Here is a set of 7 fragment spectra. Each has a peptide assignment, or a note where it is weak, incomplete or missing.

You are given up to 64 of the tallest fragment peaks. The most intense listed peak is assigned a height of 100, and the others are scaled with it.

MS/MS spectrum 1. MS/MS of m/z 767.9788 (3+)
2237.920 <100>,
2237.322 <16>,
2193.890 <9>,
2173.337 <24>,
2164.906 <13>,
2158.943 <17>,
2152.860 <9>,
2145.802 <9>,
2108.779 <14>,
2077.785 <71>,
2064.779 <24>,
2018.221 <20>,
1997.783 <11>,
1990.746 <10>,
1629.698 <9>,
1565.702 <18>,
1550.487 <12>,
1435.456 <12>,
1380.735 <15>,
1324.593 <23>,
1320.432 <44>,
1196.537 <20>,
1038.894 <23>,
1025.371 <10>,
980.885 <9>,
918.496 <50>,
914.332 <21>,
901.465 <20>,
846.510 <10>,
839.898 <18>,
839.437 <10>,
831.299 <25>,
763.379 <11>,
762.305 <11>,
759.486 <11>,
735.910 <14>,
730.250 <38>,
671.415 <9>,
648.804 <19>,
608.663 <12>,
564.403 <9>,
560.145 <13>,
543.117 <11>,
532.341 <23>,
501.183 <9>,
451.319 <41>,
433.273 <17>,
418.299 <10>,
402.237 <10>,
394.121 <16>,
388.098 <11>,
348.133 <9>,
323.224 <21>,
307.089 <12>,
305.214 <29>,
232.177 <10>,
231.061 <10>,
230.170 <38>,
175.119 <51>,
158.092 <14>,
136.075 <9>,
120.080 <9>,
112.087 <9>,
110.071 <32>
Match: [+304.2071]-GAVRDDC[+45.9877]EQM[+15.9949]TGLC[+45.9877]SC[+45.9877]R [90%]
Peak annotations:
2237.920 <100> = unassigned,
2237.322 <16> = unassigned,
2193.890 <9> = unassigned,
2173.337 <24> = unassigned,
2164.906 <13> = unassigned,
2158.943 <17> = unassigned,
2152.860 <9> = unassigned,
2145.802 <9> = unassigned,
2108.779 <14> = unassigned,
2077.785 <71> = unassigned,
2064.779 <24> = unassigned,
2018.221 <20> = unassigned,
1997.783 <11> = unassigned,
1990.746 <10> = unassigned,
1629.698 <9> = b12,
1565.702 <18> = b12-64,
1550.487 <12> = y13-64,
1435.456 <12> = y12-64,
1380.735 <15> = unassigned,
1324.593 <23> = b9,
1320.432 <44> = y11-64,
1196.537 <20> = b8,
1038.894 <23> = unassigned,
1025.371 <10> = unassigned,
980.885 <9> = unassigned,
918.496 <50> = b6,
914.332 <21> = y8-64,
901.465 <20> = b6-17,
846.510 <10> = unassigned,
839.898 <18> = unassigned,
839.437 <10> = unassigned,
831.299 <25> = y7,
763.379 <11> = unassigned,
762.305 <11> = parent-17^3,
759.486 <11> = unassigned,
735.910 <14> = unassigned,
730.250 <38> = y6,
671.415 <9> = b4-17,
648.804 <19> = unassigned,
608.663 <12> = unassigned,
564.403 <9> = unassigned,
560.145 <13> = y4,
543.117 <11> = y4-17,
532.341 <23> = b3,
501.183 <9> = unassigned,
451.319 <41> = unassigned,
433.273 <17> = b2,
418.299 <10> = unassigned,
402.237 <10> = b5^2,
394.121 <16> = y3-17,
388.098 <11> = unassigned,
348.133 <9> = unassigned,
323.224 <21> = unassigned,
307.089 <12> = y2-17,
305.214 <29> = whole tag,
232.177 <10> = unassigned,
231.061 <10> = unassigned,
230.170 <38> = unassigned,
175.119 <51> = y1,
158.092 <14> = y1-17,
136.075 <9> = unassigned,
120.080 <9> = unassigned,
112.087 <9> = Imm-R-17,
110.071 <32> = unassigned

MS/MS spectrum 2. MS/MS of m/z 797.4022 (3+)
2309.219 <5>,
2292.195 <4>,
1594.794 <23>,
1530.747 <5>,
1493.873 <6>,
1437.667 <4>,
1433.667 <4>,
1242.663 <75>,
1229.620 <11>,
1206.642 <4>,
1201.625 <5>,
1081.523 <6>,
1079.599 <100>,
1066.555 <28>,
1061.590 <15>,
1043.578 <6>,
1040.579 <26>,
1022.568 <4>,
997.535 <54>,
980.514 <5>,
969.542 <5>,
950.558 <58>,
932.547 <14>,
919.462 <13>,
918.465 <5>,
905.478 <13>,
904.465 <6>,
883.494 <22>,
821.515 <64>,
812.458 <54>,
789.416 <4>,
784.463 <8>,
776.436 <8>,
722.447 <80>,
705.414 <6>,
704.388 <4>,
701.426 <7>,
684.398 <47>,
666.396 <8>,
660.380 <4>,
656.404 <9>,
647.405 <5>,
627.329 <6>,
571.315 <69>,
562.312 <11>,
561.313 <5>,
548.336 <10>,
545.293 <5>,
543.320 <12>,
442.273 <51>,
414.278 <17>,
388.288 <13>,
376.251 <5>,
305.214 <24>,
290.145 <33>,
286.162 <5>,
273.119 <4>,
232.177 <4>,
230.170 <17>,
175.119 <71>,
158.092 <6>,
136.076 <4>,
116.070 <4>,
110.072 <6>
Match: [+304.2071]-HELQANC[+45.9877]YEEVK[+304.2071]DR isolated at M+2 [90%]
Peak annotations:
2309.219 <5> = unassigned,
2292.195 <4> = unassigned,
1594.794 <23> = unassigned,
1530.747 <5> = unassigned,
1493.873 <6> = unassigned,
1437.667 <4> = unassigned,
1433.667 <4> = unassigned,
1242.663 <75> = y7,
1229.620 <11> = unassigned,
1206.642 <4> = unassigned,
1201.625 <5> = unassigned,
1081.523 <6> = unassigned,
1079.599 <100> = y6,
1066.555 <28> = unassigned,
1061.590 <15> = y6-18,
1043.578 <6> = unassigned,
1040.579 <26> = unassigned,
1022.568 <4> = unassigned,
997.535 <54> = b6,
980.514 <5> = b6-17,
969.542 <5> = a6,
950.558 <58> = y5,
932.547 <14> = y5-18,
919.462 <13> = unassigned,
918.465 <5> = unassigned,
905.478 <13> = unassigned,
904.465 <6> = unassigned,
883.494 <22> = b5,
821.515 <64> = y4,
812.458 <54> = b4,
789.416 <4> = unassigned,
784.463 <8> = a4,
776.436 <8> = unassigned,
722.447 <80> = y3,
705.414 <6> = y3-17,
704.388 <4> = unassigned,
701.426 <7> = unassigned,
684.398 <47> = b3,
666.396 <8> = unassigned,
660.380 <4> = unassigned,
656.404 <9> = a3,
647.405 <5> = int(VK[+304.2071]D),
627.329 <6> = unassigned,
571.315 <69> = b2,
562.312 <11> = unassigned,
561.313 <5> = unassigned,
548.336 <10> = int(K[+304.2071]D),
545.293 <5> = unassigned,
543.320 <12> = a2,
442.273 <51> = b1,
414.278 <17> = a1,
388.288 <13> = unassigned,
376.251 <5> = unassigned,
305.214 <24> = whole tag,
290.145 <33> = y2,
286.162 <5> = b2^2,
273.119 <4> = y2-17,
232.177 <4> = unassigned,
230.170 <17> = unassigned,
175.119 <71> = y1,
158.092 <6> = y1-17,
136.076 <4> = Imm-Y,
116.070 <4> = unassigned,
110.072 <6> = Imm-H

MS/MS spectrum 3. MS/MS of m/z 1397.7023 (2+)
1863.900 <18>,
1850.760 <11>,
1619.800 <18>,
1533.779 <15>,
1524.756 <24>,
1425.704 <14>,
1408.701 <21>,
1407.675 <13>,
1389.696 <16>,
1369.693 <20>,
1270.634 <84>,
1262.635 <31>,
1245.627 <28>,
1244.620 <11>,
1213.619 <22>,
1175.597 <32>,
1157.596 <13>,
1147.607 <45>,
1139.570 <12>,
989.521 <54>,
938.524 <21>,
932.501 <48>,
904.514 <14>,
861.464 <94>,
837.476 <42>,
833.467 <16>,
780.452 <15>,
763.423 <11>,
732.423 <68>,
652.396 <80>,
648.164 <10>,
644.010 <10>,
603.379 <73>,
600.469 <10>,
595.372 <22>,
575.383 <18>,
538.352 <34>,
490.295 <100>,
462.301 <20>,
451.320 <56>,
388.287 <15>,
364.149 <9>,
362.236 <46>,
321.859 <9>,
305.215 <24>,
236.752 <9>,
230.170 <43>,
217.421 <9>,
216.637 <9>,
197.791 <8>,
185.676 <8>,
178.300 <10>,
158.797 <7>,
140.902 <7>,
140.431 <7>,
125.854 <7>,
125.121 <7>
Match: [TMTpro]-GQIEEAGWSYVGGW[Dioxidation]TGQGGSK[TMTpro] [90%]
Chemical formula: C111[13C]14H186N28[15N]4O40
Monoisotopic mass: 2793.3855 Da
Bonds covered: 19 of 20
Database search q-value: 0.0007
Peak annotations:
1863.900 <18> = unassigned,
1850.760 <11> = unassigned,
1619.800 <18> = y13,
1533.779 <15> = unassigned,
1524.756 <24> = b11,
1425.704 <14> = b10,
1408.701 <21> = unassigned,
1407.675 <13> = b10-18,
1389.696 <16> = unassigned,
1369.693 <20> = y11,
1270.634 <84> = y10,
1262.635 <31> = b9,
1245.627 <28> = unassigned,
1244.620 <11> = b9-18,
1213.619 <22> = y9,
1175.597 <32> = b8,
1157.596 <13> = b8-18,
1147.607 <45> = a8,
1139.570 <12> = y8-17,
989.521 <54> = b7,
938.524 <21> = y7,
932.501 <48> = b6,
904.514 <14> = unassigned,
861.464 <94> = b5,
837.476 <42> = y6,
833.467 <16> = a5,
780.452 <15> = y5,
763.423 <11> = y5-17,
732.423 <68> = b4,
652.396 <80> = y4,
648.164 <10> = unassigned,
644.010 <10> = unassigned,
603.379 <73> = b3,
600.469 <10> = unassigned,
595.372 <22> = y3,
575.383 <18> = a3,
538.352 <34> = y2,
490.295 <100> = b2,
462.301 <20> = a2,
451.320 <56> = y1,
388.287 <15> = unassigned,
364.149 <9> = unassigned,
362.236 <46> = b1,
321.859 <9> = unassigned,
305.215 <24> = whole tag,
236.752 <9> = unassigned,
230.170 <43> = unassigned,
217.421 <9> = unassigned,
216.637 <9> = unassigned,
197.791 <8> = unassigned,
185.676 <8> = unassigned,
178.300 <10> = unassigned,
158.797 <7> = unassigned,
140.902 <7> = unassigned,
140.431 <7> = unassigned,
125.854 <7> = unassigned,
125.121 <7> = unassigned

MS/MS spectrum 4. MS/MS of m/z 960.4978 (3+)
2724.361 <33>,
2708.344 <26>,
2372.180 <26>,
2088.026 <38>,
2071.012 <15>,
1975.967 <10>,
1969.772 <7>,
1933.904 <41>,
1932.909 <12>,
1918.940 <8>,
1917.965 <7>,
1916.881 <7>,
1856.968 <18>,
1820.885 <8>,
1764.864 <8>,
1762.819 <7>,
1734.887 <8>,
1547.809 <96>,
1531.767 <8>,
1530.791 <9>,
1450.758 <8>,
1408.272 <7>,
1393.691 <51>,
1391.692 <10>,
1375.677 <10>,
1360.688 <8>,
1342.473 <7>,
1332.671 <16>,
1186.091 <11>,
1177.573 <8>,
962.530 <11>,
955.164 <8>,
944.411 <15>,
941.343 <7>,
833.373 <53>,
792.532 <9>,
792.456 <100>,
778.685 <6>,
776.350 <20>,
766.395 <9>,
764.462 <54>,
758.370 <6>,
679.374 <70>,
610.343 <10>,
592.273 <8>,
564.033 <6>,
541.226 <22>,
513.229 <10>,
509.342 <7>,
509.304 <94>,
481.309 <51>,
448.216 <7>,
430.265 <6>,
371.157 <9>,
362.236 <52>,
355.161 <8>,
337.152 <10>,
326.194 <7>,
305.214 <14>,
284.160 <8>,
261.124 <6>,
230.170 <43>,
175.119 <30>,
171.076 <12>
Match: [TMTpro]-GFP[Oxidation]GLP[Oxidation]GPSGEPGK[TMTpro]QGPSGSSGER [75%]
Peak annotations:
2724.361 <33> = unassigned,
2708.344 <26> = unassigned,
2372.180 <26> = unassigned,
2088.026 <38> = y19,
2071.012 <15> = y19-17,
1975.967 <10> = unassigned,
1969.772 <7> = unassigned,
1933.904 <41> = unassigned,
1932.909 <12> = unassigned,
1918.940 <8> = unassigned,
1917.965 <7> = y17,
1916.881 <7> = unassigned,
1856.968 <18> = unassigned,
1820.885 <8> = y16,
1764.864 <8> = unassigned,
1762.819 <7> = unassigned,
1734.887 <8> = unassigned,
1547.809 <96> = y13,
1531.767 <8> = unassigned,
1530.791 <9> = y13-17,
1450.758 <8> = y12,
1408.272 <7> = unassigned,
1393.691 <51> = unassigned,
1391.692 <10> = unassigned,
1375.677 <10> = unassigned,
1360.688 <8> = unassigned,
1342.473 <7> = unassigned,
1332.671 <16> = b11,
1186.091 <11> = y22^2,
1177.573 <8> = y22-17^2,
962.530 <11> = b7,
955.164 <8> = unassigned,
944.411 <15> = y10-17,
941.343 <7> = unassigned,
833.373 <53> = y9,
792.532 <9> = unassigned,
792.456 <100> = b5,
778.685 <6> = unassigned,
776.350 <20> = y8,
766.395 <9> = unassigned,
764.462 <54> = a5,
758.370 <6> = unassigned,
679.374 <70> = b4,
610.343 <10> = unassigned,
592.273 <8> = y6,
564.033 <6> = unassigned,
541.226 <22> = int(P[Oxidation]GPSGE),
513.229 <10> = unassigned,
509.342 <7> = unassigned,
509.304 <94> = b2,
481.309 <51> = a2,
448.216 <7> = y4,
430.265 <6> = unassigned,
371.157 <9> = int(PSGE),
362.236 <52> = b1,
355.161 <8> = int(P[Oxidation]GPS),
337.152 <10> = unassigned,
326.194 <7> = unassigned,
305.214 <14> = whole tag,
284.160 <8> = int(P[Oxidation]GL),
261.124 <6> = int(FP[Oxidation]),
230.170 <43> = unassigned,
175.119 <30> = y1,
171.076 <12> = int(P[Oxidation]G)

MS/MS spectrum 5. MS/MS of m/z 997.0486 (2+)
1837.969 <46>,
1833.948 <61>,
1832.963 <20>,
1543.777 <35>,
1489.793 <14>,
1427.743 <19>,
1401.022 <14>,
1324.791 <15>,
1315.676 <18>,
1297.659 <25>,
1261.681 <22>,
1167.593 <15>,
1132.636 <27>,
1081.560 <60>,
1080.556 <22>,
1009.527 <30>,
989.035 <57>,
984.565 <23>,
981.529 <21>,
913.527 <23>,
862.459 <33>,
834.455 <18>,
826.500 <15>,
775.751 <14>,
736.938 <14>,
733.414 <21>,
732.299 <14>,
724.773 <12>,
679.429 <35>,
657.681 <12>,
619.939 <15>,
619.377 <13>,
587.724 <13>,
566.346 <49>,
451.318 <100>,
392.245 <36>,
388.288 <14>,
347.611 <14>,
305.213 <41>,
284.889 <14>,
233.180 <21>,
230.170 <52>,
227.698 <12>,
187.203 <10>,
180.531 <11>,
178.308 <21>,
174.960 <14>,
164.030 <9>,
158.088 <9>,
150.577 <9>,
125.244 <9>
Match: [TMTpro]-SLNNQ[Deamidated]FASFIDK[TMTpro] [90%]; alternatively [TMTpro]-SLNN[Deamidated]QFASFIDK[TMTpro] [5%]
Positional isomers that this scan does not fully resolve.
Chemical formula: C78[13C]14H143N17[15N]4O27
Monoisotopic mass: 1992.0813 Da
Bonds covered: 10 of 11
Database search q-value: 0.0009
Peak annotations, assuming the first:
1837.969 <46> = unassigned,
1833.948 <61> = unassigned,
1832.963 <20> = unassigned,
1543.777 <35> = unassigned,
1489.793 <14> = unassigned,
1427.743 <19> = b10,
1401.022 <14> = unassigned,
1324.791 <15> = unassigned,
1315.676 <18> = unassigned,
1297.659 <25> = unassigned,
1261.681 <22> = unassigned,
1167.593 <15> = b8,
1132.636 <27> = unassigned,
1081.560 <60> = unassigned,
1080.556 <22> = b7,
1009.527 <30> = b6,
989.035 <57> = unassigned,
984.565 <23> = y6,
981.529 <21> = a6,
913.527 <23> = y5,
862.459 <33> = b5,
834.455 <18> = unassigned,
826.500 <15> = y4,
775.751 <14> = unassigned,
736.938 <14> = unassigned,
733.414 <21> = b4,
732.299 <14> = unassigned,
724.773 <12> = unassigned,
679.429 <35> = y3,
657.681 <12> = unassigned,
619.939 <15> = unassigned,
619.377 <13> = b3,
587.724 <13> = unassigned,
566.346 <49> = y2,
451.318 <100> = y1,
392.245 <36> = b1,
388.288 <14> = unassigned,
347.611 <14> = unassigned,
305.213 <41> = whole tag,
284.889 <14> = unassigned,
233.180 <21> = unassigned,
230.170 <52> = unassigned,
227.698 <12> = unassigned,
187.203 <10> = unassigned,
180.531 <11> = unassigned,
178.308 <21> = unassigned,
174.960 <14> = unassigned,
164.030 <9> = unassigned,
158.088 <9> = unassigned,
150.577 <9> = unassigned,
125.244 <9> = unassigned

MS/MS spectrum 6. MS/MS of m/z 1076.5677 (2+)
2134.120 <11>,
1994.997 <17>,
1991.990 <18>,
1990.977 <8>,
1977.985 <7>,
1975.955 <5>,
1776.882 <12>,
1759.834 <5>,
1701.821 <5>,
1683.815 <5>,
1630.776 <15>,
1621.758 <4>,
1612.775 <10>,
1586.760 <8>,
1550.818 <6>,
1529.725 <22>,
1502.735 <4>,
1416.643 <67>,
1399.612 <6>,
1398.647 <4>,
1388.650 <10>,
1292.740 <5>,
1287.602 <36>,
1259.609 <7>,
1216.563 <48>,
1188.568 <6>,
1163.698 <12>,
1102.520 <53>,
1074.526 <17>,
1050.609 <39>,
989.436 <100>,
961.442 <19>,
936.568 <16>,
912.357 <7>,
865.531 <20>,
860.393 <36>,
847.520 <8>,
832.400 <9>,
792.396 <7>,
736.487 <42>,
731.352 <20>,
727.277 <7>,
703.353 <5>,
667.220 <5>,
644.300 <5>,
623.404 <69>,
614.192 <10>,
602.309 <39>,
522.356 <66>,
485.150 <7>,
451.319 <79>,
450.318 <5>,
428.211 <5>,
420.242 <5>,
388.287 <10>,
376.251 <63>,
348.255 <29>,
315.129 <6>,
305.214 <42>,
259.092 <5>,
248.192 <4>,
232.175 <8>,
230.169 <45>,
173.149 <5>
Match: [TMTpro]-AED[Dehydrated]EEEINAELTAK[TMTpro] [50%]; alternatively [TMTpro]-AE[Dehydrated]DEEEINAELTAK[TMTpro] [35%]
Positional isomers that this scan does not fully resolve.
Peak annotations, assuming the first:
2134.120 <11> = unassigned,
1994.997 <17> = unassigned,
1991.990 <18> = unassigned,
1990.977 <8> = unassigned,
1977.985 <7> = unassigned,
1975.955 <5> = unassigned,
1776.882 <12> = y13,
1759.834 <5> = unassigned,
1701.821 <5> = b13,
1683.815 <5> = b13-18,
1630.776 <15> = b12,
1621.758 <4> = unassigned,
1612.775 <10> = b12-18,
1586.760 <8> = unassigned,
1550.818 <6> = y11,
1529.725 <22> = b11,
1502.735 <4> = unassigned,
1416.643 <67> = b10,
1399.612 <6> = b10-17,
1398.647 <4> = unassigned,
1388.650 <10> = a10,
1292.740 <5> = y9,
1287.602 <36> = b9,
1259.609 <7> = a9,
1216.563 <48> = b8,
1188.568 <6> = a8,
1163.698 <12> = y8,
1102.520 <53> = b7,
1074.526 <17> = a7,
1050.609 <39> = y7,
989.436 <100> = b6,
961.442 <19> = a6,
936.568 <16> = y6,
912.357 <7> = unassigned,
865.531 <20> = y5,
860.393 <36> = b5,
847.520 <8> = y5-18,
832.400 <9> = a5,
792.396 <7> = unassigned,
736.487 <42> = y4,
731.352 <20> = b4,
727.277 <7> = unassigned,
703.353 <5> = a4,
667.220 <5> = unassigned,
644.300 <5> = unassigned,
623.404 <69> = y3,
614.192 <10> = unassigned,
602.309 <39> = b3,
522.356 <66> = y2,
485.150 <7> = int(ED[Dehydrated]EE),
451.319 <79> = y1,
450.318 <5> = unassigned,
428.211 <5> = int(EINA),
420.242 <5> = unassigned,
388.287 <10> = unassigned,
376.251 <63> = b1,
348.255 <29> = a1,
315.129 <6> = int(NAE),
305.214 <42> = whole tag,
259.092 <5> = int(EE),
248.192 <4> = unassigned,
232.175 <8> = unassigned,
230.169 <45> = unassigned,
173.149 <5> = unassigned

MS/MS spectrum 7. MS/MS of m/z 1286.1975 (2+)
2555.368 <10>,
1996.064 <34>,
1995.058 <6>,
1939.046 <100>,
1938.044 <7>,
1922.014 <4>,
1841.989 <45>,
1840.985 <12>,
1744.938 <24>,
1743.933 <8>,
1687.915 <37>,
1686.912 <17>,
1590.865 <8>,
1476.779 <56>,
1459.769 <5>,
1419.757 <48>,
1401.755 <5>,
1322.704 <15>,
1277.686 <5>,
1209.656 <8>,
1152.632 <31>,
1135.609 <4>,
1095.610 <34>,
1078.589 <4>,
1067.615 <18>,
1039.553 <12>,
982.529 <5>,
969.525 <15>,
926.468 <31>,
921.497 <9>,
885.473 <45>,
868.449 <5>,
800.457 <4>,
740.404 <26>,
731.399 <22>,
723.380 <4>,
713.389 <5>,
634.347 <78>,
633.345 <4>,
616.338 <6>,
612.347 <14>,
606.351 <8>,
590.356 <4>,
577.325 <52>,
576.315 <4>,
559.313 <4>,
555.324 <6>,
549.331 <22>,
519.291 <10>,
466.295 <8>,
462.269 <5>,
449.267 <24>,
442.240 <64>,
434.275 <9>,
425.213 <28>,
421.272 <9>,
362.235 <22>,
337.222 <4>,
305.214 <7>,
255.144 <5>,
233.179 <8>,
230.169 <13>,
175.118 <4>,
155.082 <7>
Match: [TMTpro]-GSQGPPGPIGPP[Oxidation]GLIGEQGIP[Oxidation]GPR [70%]
Peak annotations:
2555.368 <10> = unassigned,
1996.064 <34> = unassigned,
1995.058 <6> = y21,
1939.046 <100> = unassigned,
1938.044 <7> = y20,
1922.014 <4> = unassigned,
1841.989 <45> = unassigned,
1840.985 <12> = y19,
1744.938 <24> = unassigned,
1743.933 <8> = y18,
1687.915 <37> = unassigned,
1686.912 <17> = y17,
1590.865 <8> = unassigned,
1476.779 <56> = y15,
1459.769 <5> = unassigned,
1419.757 <48> = b13,
1401.755 <5> = unassigned,
1322.704 <15> = y13,
1277.686 <5> = parent-17^2,
1209.656 <8> = y12,
1152.632 <31> = b10,
1135.609 <4> = b10-17,
1095.610 <34> = b9,
1078.589 <4> = b9-17,
1067.615 <18> = a9,
1039.553 <12> = y10,
982.529 <5> = b8,
969.525 <15> = y20^2,
926.468 <31> = y9,
921.497 <9> = unassigned,
885.473 <45> = b7,
868.449 <5> = b7-17,
800.457 <4> = unassigned,
740.404 <26> = y7,
731.399 <22> = b5,
723.380 <4> = y7-17,
713.389 <5> = b5-18,
634.347 <78> = b4,
633.345 <4> = unassigned,
616.338 <6> = b4-18,
612.347 <14> = y6,
606.351 <8> = a4,
590.356 <4> = unassigned,
577.325 <52> = b3,
576.315 <4> = unassigned,
559.313 <4> = b3-18,
555.324 <6> = y5,
549.331 <22> = a3,
519.291 <10> = int(PPGPIG),
466.295 <8> = unassigned,
462.269 <5> = int(PPGPI),
449.267 <24> = b2,
442.240 <64> = y4,
434.275 <9> = unassigned,
425.213 <28> = y4-17,
421.272 <9> = a2,
362.235 <22> = b1,
337.222 <4> = unassigned,
305.214 <7> = whole tag,
255.144 <5> = y2-17,
233.179 <8> = unassigned,
230.169 <13> = unassigned,
175.118 <4> = y1,
155.082 <7> = int(GP)

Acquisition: The sample was prepared from Mus musculus. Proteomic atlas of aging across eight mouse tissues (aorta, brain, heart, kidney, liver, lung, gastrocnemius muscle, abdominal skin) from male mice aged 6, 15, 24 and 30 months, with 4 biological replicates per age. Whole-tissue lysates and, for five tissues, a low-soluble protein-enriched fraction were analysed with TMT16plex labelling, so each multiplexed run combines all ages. Protease: trypsin. MS instrument: Orbitrap Fusion Lumos.